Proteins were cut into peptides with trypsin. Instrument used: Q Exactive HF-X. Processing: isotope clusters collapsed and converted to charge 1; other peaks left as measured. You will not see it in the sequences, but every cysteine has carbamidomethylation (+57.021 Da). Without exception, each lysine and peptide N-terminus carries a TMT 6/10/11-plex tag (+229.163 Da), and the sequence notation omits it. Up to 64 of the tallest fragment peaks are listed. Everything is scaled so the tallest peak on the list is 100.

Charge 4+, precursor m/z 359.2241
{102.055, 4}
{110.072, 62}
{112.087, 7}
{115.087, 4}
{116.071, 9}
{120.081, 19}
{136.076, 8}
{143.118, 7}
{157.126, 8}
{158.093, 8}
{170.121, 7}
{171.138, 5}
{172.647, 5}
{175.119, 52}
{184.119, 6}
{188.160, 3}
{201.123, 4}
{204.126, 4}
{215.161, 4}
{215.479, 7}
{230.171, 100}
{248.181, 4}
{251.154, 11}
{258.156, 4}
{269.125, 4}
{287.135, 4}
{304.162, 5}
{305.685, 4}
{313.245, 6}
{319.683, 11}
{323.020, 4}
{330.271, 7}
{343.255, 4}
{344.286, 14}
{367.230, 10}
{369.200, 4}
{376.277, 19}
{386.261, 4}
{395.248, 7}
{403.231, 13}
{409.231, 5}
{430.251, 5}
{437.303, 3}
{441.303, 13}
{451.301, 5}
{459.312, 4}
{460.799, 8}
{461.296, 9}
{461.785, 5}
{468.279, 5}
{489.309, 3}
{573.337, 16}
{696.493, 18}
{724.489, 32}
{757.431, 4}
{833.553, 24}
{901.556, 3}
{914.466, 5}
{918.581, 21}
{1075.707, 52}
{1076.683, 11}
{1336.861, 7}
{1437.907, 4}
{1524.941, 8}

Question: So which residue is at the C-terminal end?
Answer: R, arginine.

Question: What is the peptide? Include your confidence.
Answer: {"HKHGLVER": "99%"}

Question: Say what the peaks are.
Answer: 175.12 (y1), 304.16 (y2), 403.23 (y3), 573.34 (y5), 367.23 (b1), 184.12 (b1 2+), 724.49 (b2), 158.09 (y1-NH3), 287.14 (y2-NH3), 696.49 (a2), 833.55 (a3), 102.06 (immonium E), 110.07 (immonium H), 112.09 (immonium R-NH3), 230.17 (tag ion)

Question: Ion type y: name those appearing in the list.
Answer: y1, y2, y3 and y5.

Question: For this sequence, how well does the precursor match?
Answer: Taking 359.2240 as the calculated m/z, the error equals +0.3 ppm.